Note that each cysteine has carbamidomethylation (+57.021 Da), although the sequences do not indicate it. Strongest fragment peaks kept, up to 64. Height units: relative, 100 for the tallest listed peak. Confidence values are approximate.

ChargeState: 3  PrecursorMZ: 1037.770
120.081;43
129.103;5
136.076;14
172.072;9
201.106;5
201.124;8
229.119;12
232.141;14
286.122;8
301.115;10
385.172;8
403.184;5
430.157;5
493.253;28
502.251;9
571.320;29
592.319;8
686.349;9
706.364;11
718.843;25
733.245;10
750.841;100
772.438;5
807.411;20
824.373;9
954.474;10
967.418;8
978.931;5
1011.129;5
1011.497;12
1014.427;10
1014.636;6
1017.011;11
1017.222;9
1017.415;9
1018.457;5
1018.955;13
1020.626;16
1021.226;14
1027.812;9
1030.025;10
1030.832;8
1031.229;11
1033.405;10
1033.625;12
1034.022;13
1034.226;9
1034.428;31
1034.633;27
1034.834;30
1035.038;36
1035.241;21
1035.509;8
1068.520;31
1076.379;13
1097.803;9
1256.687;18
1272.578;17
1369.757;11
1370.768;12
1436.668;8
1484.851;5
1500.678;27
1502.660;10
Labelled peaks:
y2+ 232.141
y4+ 493.253
y5+ 592.319
y6+ 706.364
y7+ 807.411
y8+ 954.474
y9+ 1011.497
y10+ 1068.520
y12+ 1272.578
y14+ 1500.678
y14++ 750.841
y15++ 824.373
y19++ 1018.457
b2+ 172.072
b3+ 301.115
b4+ 430.157
b7+ 733.245
b10+ 1076.379
y14-CH4SO+ 1436.668
y14-CH4SO++ 718.843
int DI-CO 201.124
int DI 229.119
int PMG 286.122
imm F 120.081
Peptide call: NGEEGMDIDDPFSGFPMGM(+15.99)GGFTNVNFGR (95%)
Modifications: oxidation on M19; Formula: C133H191N35O46S3; Monoisotopic mass: 3110.2845 Da; Share of listed intensity explained: 47%; Protein: DnaJ homolog subfamily B member 1 (DNAJB1, P25685); Position in protein: 120-148; Protein's organism: Homo sapiens; Neutral mass: 3110.288 Da

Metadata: Sample organism: Homo sapiens. Sample details: strain: K562; material: cytoplasmic fraction; extract: total protein; method: nanoLC-MS/MS Q Exactive Plus, data-dependent. The protein sample was treated with trypsin for digestion. Fragmentation used: HCD.